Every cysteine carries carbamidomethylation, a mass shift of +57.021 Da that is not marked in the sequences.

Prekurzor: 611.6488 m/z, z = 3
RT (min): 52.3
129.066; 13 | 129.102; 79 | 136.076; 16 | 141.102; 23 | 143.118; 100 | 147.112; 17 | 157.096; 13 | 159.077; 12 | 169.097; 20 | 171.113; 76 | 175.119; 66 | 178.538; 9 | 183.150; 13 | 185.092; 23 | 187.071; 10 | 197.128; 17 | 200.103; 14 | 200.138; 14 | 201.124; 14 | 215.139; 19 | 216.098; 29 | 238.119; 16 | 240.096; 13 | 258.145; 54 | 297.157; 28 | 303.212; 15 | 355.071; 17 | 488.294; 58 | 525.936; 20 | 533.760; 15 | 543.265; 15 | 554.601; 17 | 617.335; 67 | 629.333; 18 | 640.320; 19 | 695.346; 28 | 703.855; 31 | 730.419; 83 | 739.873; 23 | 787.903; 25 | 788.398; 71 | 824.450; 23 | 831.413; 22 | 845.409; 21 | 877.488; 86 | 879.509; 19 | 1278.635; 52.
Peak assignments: 175.119 -> y1 +R, 303.212 -> y2 +K, 488.294 -> y4 +NA, 617.335 -> y5 +E, 730.419 -> y6 +L, 877.488 -> y7 +F, 1278.635 -> y11, 703.855 -> y12^2 +Q, 787.903 -> y14^2 +PA, 831.413 -> y15^2 +S, 171.113 -> b2 +GL, 258.145 -> b3 +S, 695.346 -> y12-NH3^2, 143.118 -> a2, 141.102 -> int(PA-CO), 157.096 -> int(SP-CO), 159.077 -> int(AD-CO), 169.097 -> int(PA), 185.092 -> int(SP), 187.071 -> int(AD), 200.103 -> int(AQ), 200.138 -> int(AK), 201.124 -> int(LS), 216.098 -> int(SQ), 297.157 -> int(PAQ), 788.398 -> y14^2 iso1
Sequence: GLSPAQADSQFLENAKR isolated at M+1 (good, 90%)
Monoisotopic mass: 1830.9224 Da; Intensity explained: 71%

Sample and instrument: Organism of origin: Homo sapiens. Experimental condition: material: extracellular vesicles from monocyte-derived macrophages. Protein digestion was performed with trypsin. The fragmentation method was HCD.